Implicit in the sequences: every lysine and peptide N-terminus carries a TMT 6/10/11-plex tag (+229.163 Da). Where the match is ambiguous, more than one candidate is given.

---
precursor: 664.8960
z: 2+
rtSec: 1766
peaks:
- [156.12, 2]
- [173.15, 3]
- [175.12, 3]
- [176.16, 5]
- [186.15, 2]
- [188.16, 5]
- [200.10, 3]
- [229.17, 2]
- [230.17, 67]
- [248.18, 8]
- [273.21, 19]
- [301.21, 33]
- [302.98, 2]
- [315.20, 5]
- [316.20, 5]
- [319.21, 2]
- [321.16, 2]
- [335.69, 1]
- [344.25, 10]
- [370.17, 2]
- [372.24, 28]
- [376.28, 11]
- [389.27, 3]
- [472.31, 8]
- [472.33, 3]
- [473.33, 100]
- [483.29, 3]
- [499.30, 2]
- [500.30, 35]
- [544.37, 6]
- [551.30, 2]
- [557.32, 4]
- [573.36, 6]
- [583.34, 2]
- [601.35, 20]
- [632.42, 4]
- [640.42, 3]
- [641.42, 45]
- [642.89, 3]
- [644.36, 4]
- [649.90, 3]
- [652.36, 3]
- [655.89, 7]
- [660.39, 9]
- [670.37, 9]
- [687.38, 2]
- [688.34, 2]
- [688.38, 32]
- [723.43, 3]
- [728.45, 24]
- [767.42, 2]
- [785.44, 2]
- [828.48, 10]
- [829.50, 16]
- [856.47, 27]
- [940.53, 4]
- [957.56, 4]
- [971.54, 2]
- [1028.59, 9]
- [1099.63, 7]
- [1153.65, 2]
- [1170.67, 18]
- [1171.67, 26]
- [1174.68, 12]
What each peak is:
376.28 → y1+ +K
473.33 → y2+ +P
544.37 → y3+ +A
957.56 → y7+
1028.59 → y8+ +A
301.21 → b1+ +A
372.24 → b2+ +A
785.44 → b6+
856.47 → b7+ +A
940.53 → y7-NH3+
767.42 → b6-H2O+
273.21 → a1+
344.25 → a2+
828.48 → a7+
655.89 → p-H2O++
230.17 → whole tag
Sequence: AADLQGAPK (prob. 99%)
Molecular formula: C53[13C]8H103N13[15N]2O17 | Mass error: -6.8 ppm | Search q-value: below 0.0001 | Taxon: Equus caballus | Order taken from the database: D3-G6

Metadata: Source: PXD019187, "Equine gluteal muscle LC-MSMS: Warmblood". This sample is of Equus caballus origin. Snap-frozen gluteal muscle in RIPA buffer; FASP trypsin digest; C18 desalting; TMT10 labelling, pooled; OFFGEL fractionation into 12 fractions; EASY-nLC 1200 C18 nano-LC; Q Exactive HF-X, top 20 HCD. Sample details: strain: Warmblood; material: gluteus medius muscle; mixed groups: myofibrillar myopathy and control horses in one TMT10 set; extract: RIPA buffer protein extract, tryptic peptides. The digesting enzyme was trypsin.